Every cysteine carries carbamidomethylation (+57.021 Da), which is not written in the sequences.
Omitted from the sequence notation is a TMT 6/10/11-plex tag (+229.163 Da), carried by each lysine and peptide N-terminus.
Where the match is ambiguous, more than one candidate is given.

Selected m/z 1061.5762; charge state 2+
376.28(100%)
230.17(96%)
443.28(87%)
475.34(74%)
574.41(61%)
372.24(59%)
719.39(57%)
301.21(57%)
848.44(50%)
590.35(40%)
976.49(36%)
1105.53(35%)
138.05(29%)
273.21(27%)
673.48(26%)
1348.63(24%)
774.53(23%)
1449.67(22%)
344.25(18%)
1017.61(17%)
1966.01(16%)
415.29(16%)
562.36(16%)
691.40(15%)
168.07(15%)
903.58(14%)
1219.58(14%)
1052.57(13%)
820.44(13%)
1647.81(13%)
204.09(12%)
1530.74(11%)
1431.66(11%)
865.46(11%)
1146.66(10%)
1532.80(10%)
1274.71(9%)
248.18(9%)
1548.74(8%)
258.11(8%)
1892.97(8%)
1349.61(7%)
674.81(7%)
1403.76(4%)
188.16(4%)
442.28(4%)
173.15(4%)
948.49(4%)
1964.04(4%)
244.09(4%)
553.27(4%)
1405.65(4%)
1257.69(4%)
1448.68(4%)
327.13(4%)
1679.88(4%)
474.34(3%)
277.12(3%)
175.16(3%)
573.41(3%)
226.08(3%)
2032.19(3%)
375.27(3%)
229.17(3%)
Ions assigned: y1+ at 376.28, y2+ at 475.34, y3+ at 574.41, y4+ at 673.48, y5+ at 774.53, y6+ at 903.58, y7+ at 1017.61, y8+ at 1146.66, y9+ at 1274.71, y10+ at 1403.76, y11+ at 1532.80, y12+ at 1679.88, b1+ at 301.21, b2+ at 372.24, b3+ at 443.28, b4+ at 590.35, b5+ at 719.39, b6+ at 848.44, b7+ at 976.49, b8+ at 1105.53, b9+ at 1219.58, b10+ at 1348.63, b11+ at 1449.67, b12+ at 1548.74, b13+ at 1647.81, y9-NH3+ at 1257.69, b11-H2O+ at 1431.66, b12-H2O+ at 1530.74, a1+ at 273.21, a2+ at 344.25, a3+ at 415.29, a4+ at 562.36, a5+ at 691.40, a6+ at 820.44, a7+ at 948.49, p-H2O++ at 1052.57, internal-EN-H2O at 226.08, internal-EN at 244.09, internal-EQ at 258.11, internal-FE at 277.12, tag ion at 230.17
Best match: AAAFEEQENETVVVK (confidence 99%)
Monoisotopic mass: 2121.1359 Da | Error: +0.9 ppm | Share of listed intensity explained: 87% | Cleavages seen: 14 of 14 | From protein: Talin-1 (TLN1, Q9Y490) | Species: Homo sapiens | Precursor neutral mass: 2121.138 Da | Residues the ladder does not order: none

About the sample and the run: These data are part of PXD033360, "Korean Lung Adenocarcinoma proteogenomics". The sample derives from Homo sapiens. The sample: material: lung tissue; clinical group: never-smoker lung adenocarcinoma without EGFR or ALK alteration; extract: tryptic peptides, high-pH reversed-phase fraction, global proteome; fraction: 21. The digest was prepared with trypsin. Instrument and fragmentation method: Q Exactive, HCD.